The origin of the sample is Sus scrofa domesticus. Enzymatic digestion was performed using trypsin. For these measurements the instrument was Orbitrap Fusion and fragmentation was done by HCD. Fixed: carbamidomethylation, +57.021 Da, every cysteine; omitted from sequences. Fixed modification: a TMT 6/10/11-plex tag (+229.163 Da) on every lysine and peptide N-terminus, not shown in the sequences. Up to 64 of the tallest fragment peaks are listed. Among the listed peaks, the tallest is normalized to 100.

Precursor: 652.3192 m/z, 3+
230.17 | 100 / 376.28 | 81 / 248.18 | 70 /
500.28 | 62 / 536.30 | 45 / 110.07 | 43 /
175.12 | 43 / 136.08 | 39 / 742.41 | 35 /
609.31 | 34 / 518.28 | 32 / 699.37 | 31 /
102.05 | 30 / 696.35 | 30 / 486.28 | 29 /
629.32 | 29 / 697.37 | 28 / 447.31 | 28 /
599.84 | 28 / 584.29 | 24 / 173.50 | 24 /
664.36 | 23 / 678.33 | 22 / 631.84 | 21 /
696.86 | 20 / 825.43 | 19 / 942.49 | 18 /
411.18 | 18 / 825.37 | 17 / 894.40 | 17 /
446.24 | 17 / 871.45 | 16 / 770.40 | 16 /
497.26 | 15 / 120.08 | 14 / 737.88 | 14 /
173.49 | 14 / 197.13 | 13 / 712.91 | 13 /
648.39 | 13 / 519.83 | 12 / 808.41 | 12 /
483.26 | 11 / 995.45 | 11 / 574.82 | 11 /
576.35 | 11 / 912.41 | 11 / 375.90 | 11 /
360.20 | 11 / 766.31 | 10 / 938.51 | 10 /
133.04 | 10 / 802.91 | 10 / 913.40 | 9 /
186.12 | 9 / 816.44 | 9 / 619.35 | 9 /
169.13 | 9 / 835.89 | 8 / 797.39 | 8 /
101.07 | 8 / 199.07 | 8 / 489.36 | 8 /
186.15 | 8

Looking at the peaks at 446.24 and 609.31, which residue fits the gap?
Taking the difference yields 163.07, in agreement with tyrosine (Y), residue mass 163.06.

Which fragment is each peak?
175.12 -> y1; 500.28 -> y4; 629.32 -> y5; 742.41 -> y6; 871.45 -> y7; 942.49 -> y8; 446.24 -> b2; 609.31 -> b3; 825.37 -> b5; 912.41 -> b6; 483.26 -> y4-NH3; 678.33 -> b4-H2O; 894.40 -> b6-H2O; 995.45 -> b7-H2O; 797.39 -> a5; 102.05 -> imm. E; 136.08 -> imm. Y; 230.17 -> intact tag

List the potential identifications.
SEYSESTAEIEPVER - 99%

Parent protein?
Titin (A0A480SN35), residues 24201 to 24215 (other genes whose proteins hold it: 18).

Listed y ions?
y1, y4, y5, y6, y7 and y8.

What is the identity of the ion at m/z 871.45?
mz=871.45; ion=y7; description=the last 7 residues (EIEPVER), charge 1+

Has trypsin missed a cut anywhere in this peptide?
Count: 0.